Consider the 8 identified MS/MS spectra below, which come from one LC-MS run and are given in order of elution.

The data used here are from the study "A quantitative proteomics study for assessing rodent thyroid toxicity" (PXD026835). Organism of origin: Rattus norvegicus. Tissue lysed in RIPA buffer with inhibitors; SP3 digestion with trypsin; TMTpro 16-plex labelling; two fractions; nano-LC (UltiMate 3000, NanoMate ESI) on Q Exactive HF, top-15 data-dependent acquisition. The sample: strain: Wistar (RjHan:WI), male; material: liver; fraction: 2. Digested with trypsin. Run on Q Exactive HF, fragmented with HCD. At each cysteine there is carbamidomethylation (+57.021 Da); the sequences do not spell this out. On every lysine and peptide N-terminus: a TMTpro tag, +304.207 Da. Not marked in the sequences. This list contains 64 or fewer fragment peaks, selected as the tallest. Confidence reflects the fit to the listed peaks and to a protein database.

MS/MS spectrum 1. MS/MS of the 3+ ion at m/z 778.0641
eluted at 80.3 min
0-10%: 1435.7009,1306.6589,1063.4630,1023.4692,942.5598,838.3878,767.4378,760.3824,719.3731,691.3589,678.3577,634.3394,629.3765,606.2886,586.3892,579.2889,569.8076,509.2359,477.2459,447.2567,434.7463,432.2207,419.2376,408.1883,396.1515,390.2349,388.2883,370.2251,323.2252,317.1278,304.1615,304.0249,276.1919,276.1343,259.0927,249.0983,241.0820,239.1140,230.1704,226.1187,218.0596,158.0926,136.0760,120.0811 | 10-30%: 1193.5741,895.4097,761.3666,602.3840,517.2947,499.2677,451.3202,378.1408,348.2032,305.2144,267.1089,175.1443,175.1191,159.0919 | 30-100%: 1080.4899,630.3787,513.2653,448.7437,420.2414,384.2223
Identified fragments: 175.1191: y1, 304.1615: y2, 432.2207: y3, 579.2889: y4, 678.3577: y5, 838.3878: y6, 895.4097: y7, 1023.4692: y8, 1080.4899: y9, 1193.5741: y10, 1306.6589: y11, 1435.7009: y12, 420.2414: b1, 517.2947: b2, 630.3787: b3, 767.4378: b4, 384.2223: b4²⁺, 448.7437: b5²⁺, 513.2653: b6²⁺, 569.8076: b7²⁺, 158.0926: y1-NH3, 1063.4630: y9-NH3, 602.3840: a3, 218.0596: int. GC, 239.1140: int. HE-CO, 241.0820: int. EE-H2O, 249.0983: int. HE-H2O, 259.0927: int. EE, 267.1089: int. HE, 276.1343: int. FQ, 317.1278: int. GCV, 348.2032: int. PLH, 378.1408: int. HEE-H2O, 396.1515: int. HEE, 477.2459: int. PLHE, 509.2359: int. LHEE, 606.2886: int. PLHEE, 719.3731: int. PLHEEL, 120.0811: Imm-F, 305.2144: whole tag
Peptide: DPLHEELLGQGCVFQER selected as M+1
How sure: firm
Chemical formula: C95[13C]7H160N26[15N]2O32S; Species: Rattus norvegicus; Precursor neutral mass: 2331.170 Da (M+1 peak)

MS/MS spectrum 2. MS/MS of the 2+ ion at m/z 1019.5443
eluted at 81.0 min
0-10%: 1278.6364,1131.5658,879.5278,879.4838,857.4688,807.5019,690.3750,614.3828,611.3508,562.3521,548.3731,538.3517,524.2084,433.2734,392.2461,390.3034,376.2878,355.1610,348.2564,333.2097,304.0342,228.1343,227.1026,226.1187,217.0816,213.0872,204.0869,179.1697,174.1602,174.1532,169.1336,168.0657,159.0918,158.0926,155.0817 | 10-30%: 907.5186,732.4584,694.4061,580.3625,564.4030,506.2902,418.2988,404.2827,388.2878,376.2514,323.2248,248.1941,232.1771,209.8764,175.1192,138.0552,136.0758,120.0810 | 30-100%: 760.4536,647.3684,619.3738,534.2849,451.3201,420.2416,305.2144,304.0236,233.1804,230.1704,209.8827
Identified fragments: 451.3201: y1, 580.3625: y2, 694.4061: y3, 857.4688: y4, 420.2416: b1, 534.2849: b2, 647.3684: b3, 760.4536: b4, 907.5186: b5, 562.3521: y2-H2O, 392.2461: a1, 506.2902: a2, 619.3738: a3, 732.4584: a4, 879.5278: a5, 217.0816: int. SE, 228.1343: int. NI, 120.0810: Imm-F, 136.0758: Imm-Y, 305.2144: whole tag
Peptide: DNILFGSEYNEK selected as M+1
How sure: firm
Chemical formula: C79[13C]14H143N17[15N]4O29; Precursor neutral mass: 2037.074 Da (M+1 peak)

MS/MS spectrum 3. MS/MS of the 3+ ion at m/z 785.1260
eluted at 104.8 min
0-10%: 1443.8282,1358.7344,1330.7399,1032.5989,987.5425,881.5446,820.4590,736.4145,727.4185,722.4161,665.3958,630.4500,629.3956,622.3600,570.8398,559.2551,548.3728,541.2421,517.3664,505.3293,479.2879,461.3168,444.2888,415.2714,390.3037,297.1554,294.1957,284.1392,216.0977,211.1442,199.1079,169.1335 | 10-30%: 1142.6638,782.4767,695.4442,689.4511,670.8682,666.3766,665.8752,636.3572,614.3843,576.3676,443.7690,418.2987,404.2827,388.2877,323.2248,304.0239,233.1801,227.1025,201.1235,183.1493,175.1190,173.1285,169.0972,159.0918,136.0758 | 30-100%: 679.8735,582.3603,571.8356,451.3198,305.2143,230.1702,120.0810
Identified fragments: 451.3198: y1, 582.3603: y2, 695.4442: y3, 782.4767: y4, 881.5446: y5, 461.3168: b1, 1142.6638: b7, 571.8356: b7²⁺, 636.3572: b8²⁺, 1358.7344: b9, 679.8735: b9²⁺, 736.4145: b10²⁺, 727.4185: b3-NH3, 670.8682: b9-H2O²⁺, 820.4590: b12-H2O²⁺, 1330.7399: a9, 159.0918: Imm-W, 305.2143: whole tag
Peptide: RPWIIGDESIVSLMK selected as M+1
How sure: firm
Chemical formula: C95[13C]14H180N22[15N]4O28S; Species: Rattus norvegicus; Precursor neutral mass: 2352.356 Da (M+1 peak)

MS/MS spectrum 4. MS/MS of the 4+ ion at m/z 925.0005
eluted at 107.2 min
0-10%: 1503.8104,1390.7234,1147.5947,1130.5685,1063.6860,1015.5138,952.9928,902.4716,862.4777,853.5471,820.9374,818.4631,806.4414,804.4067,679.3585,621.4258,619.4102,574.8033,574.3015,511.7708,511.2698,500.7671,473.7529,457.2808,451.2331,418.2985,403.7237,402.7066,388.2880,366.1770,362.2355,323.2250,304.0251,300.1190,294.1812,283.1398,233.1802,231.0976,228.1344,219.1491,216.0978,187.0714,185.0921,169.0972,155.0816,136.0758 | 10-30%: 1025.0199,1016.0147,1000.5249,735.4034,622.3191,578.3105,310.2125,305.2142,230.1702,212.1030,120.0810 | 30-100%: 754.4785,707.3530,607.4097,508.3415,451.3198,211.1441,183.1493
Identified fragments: 451.3198: y1, 508.3415: y2, 607.4097: y3, 754.4785: y4, 853.5471: y5, 1063.6860: y7, 362.2355: b1, 578.3105: b3, 707.3530: b4, 804.4067: b5, 1000.5249: b7, 1147.5947: b8, 1015.5138: b16-H2O²⁺, 679.3585: a4, 169.0972: int. AP, 183.1493: int. PL-CO, 185.0921: int. SP, 211.1441: int. PL, 212.1030: int. PN, 231.0976: int. TE, 283.1398: int. PNA, 294.1812: int. PPV, 310.2125: int. PLV, 457.2808: int. PVFL, 120.0810: Imm-F, 136.0758: Imm-Y, 305.2142: whole tag, 1016.0147: b16-H2O²⁺ M+1
Peptide: GSEEPPVFLEIHYTGSPNATEAPLVFVGK selected as M+3
How sure: good
Chemical formula: C158[13C]14H263N35[15N]4O50; Species: Rattus norvegicus; Precursor neutral mass: 3695.973 Da (M+3 peak)

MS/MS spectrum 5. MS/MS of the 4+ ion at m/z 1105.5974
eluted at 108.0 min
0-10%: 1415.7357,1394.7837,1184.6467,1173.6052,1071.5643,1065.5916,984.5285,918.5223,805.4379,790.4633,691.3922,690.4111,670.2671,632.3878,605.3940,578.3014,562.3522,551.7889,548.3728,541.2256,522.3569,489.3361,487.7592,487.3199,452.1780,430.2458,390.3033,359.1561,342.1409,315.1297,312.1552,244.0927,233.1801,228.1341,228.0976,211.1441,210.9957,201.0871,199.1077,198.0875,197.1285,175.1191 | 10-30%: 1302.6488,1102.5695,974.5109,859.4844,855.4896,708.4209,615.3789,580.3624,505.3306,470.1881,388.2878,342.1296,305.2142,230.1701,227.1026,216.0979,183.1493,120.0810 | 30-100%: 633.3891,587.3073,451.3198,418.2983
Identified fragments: 451.3198: y1, 580.3624: y2, 708.4209: y3, 855.4896: y4, 984.5285: y5, 1071.5643: y6, 1184.6467: y7, 1394.7837: y9, 418.2983: b1, 505.3306: b2, 633.3891: b3, 859.4844: b5, 974.5109: b6, 1102.5695: b7, 1173.6052: b8, 1302.6488: b9, 1415.7357: b10, 562.3522: y2-H2O, 690.4111: y3-H2O, 691.3922: y3-NH3, 487.3199: b2-H2O, 615.3789: b3-H2O, 390.3033: a1, 605.3940: a3, 183.1493: int. PI-CO, 198.0875: int. SQ-H2O, 199.1077: int. PE-CO, 201.0871: int. AE, 211.1441: int. PI, 216.0979: int. SQ, 227.1026: int. PE, 228.1341: int. IN, 244.0927: int. DQ, 315.1297: int. DQA, 342.1296: int. PED, 470.1881: int. QPED, 541.2256: int. PEDQA, 670.2671: int. PEDQAE, 790.4633: int. IDKE, 805.4379: int. DKEQ, 120.0810: Imm-F, 305.2142: whole tag
Peptide: LSQPEDQAEINTGSALFIDKEQPILSEFQEK selected as M+2
How sure: firm
Chemical formula: C178[13C]21H317N41[15N]6O64; Precursor neutral mass: 4418.360 Da (M+2 peak)

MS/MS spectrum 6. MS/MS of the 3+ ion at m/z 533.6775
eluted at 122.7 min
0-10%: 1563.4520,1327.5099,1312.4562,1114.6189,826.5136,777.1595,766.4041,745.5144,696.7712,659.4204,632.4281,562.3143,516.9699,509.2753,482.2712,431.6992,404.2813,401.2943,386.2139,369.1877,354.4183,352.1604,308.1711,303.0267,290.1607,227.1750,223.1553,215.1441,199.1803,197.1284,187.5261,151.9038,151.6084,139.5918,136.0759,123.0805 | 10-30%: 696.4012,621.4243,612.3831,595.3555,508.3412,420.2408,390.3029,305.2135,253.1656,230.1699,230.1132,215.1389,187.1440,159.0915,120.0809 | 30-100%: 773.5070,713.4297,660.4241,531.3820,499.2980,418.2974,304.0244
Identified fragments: 230.1132: y2, 386.2139: y3, 499.2980: y4, 612.3831: y5, 713.4297: y6, 826.5136: y7, 418.2974: b1, 531.3820: b2, 660.4241: b3, 773.5070: b4, 369.1877: y3-NH3, 482.2712: y4-NH3, 595.3555: y5-NH3, 696.4012: y6-NH3, 390.3029: a1, 632.4281: a3, 745.5144: a4, 187.1440: int. LT-CO, 197.1284: int. LT-H2O, 199.1803: int. LL-CO, 215.1389: int. LT, 227.1750: int. LL, 305.2135: whole tag
Peptide: ILELLTLIRPN
How sure: firm
Chemical formula: C68[13C]7H132N16[15N]2O19; Species: Rattus norvegicus; Precursor neutral mass: 1598.011 Da

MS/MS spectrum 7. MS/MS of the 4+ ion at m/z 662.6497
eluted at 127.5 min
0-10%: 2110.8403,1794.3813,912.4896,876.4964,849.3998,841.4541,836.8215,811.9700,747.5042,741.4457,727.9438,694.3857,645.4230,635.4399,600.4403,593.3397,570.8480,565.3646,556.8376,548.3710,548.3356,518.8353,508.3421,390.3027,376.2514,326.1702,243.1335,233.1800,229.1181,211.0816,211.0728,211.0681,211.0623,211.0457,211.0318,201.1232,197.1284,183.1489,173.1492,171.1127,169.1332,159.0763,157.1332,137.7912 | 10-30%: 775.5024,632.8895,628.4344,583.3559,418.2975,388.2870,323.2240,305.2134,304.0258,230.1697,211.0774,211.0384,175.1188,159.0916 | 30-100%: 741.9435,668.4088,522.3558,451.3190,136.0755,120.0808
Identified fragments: 451.3190: y1, 522.3558: y2, 635.4399: y3, 418.2975: b1, 518.8353: b4²⁺, 583.3559: b5²⁺, 632.8895: b6²⁺, 668.4088: b7²⁺, 741.9435: b8²⁺, 876.4964: b10-H2O²⁺, 390.3027: a1, 171.1127: int. VA, 201.1232: int. EV-CO, 229.1181: int. EV, 243.1335: int. EL, 120.0808: Imm-F, 159.0916: Imm-W, 305.2134: whole tag
Peptide: LKGEEVAFWTELLAK selected as M+1
How sure: firm
Chemical formula: C106[13C]21H203N21[15N]6O32; Precursor neutral mass: 2646.570 Da (M+1 peak)

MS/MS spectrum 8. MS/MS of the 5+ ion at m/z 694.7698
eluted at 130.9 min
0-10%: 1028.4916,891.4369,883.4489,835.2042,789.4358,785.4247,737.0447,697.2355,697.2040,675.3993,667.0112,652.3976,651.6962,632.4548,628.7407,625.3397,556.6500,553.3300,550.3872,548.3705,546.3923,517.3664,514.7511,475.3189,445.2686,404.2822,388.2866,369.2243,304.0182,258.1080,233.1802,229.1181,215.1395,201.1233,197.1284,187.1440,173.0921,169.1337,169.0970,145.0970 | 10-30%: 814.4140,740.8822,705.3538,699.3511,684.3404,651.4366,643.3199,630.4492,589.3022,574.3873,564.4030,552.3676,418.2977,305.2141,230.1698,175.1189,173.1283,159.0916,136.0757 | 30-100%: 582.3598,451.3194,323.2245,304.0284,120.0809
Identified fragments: 451.3194: y1, 582.3598: y2, 418.2977: b1, 891.4369: b5, 1028.4916: b6, 514.7511: b6²⁺, 684.3404: b9²⁺, 740.8822: b10²⁺, 814.4140: b11²⁺, 643.3199: b13³⁺, 705.3538: b15³⁺, 120.0809: Imm-F, 136.0757: Imm-Y, 305.2141: whole tag
Peptide: LDDQDHPLEIFHYVSLMTLDTVMK selected as M+1
How sure: good
Chemical formula: C144[13C]14H248N32[15N]4O46S2; Precursor neutral mass: 3468.813 Da (M+1 peak)